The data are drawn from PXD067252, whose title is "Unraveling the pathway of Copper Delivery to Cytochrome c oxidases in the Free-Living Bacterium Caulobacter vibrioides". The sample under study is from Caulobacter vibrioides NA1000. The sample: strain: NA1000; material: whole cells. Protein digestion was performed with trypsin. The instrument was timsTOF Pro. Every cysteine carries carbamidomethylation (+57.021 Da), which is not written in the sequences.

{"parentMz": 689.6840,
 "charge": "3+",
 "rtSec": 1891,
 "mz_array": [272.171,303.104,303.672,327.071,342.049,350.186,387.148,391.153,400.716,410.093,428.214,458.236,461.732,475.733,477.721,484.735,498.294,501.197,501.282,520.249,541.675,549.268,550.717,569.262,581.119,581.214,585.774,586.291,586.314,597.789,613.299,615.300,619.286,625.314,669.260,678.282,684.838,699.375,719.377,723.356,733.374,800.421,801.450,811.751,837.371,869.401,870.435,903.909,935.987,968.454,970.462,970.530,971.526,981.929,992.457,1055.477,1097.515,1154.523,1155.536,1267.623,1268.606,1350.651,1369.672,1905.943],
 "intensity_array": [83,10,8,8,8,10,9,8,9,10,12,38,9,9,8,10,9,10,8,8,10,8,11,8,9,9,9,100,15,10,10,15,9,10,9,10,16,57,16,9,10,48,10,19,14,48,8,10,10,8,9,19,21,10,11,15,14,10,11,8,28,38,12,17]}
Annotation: y2 = 272.17 | y4 = 458.24 | y5 = 586.29 | y6 = 699.38 | y7 = 800.42 | y7++ = 400.72 | y9 = 970.53 | b8 = 869.40 | b9 = 968.45 | b9++ = 484.74 | b10 = 1097.52 | b10++ = 549.27 | b11 = 1154.52 | b12 = 1267.62 | b13++ = 684.84 | y5-NH3 = 569.26 | b9-H2O++ = 475.73 | b12-H2O++ = 625.31 | b13-H2O = 1350.65 | int. IQAD = 428.21 | y9 isotope = 971.53 | b11 isotope = 1155.54
Candidate: VKDEGPNEVEGLTIQADPR - 0.99
Modifications: none; Chemical formula: C87H143N25O33; Theoretical neutral mass: 2066.0280 Da; Precursor error: +1.0 ppm; Explained intensity: 56%; Bond coverage: 9 of 18; Protein match: TonB-dependent outer membrane receptor (CCNA_02106, A0A0H3C874); Species: Caulobacter vibrioides; Neutral mass: 2066.030 Da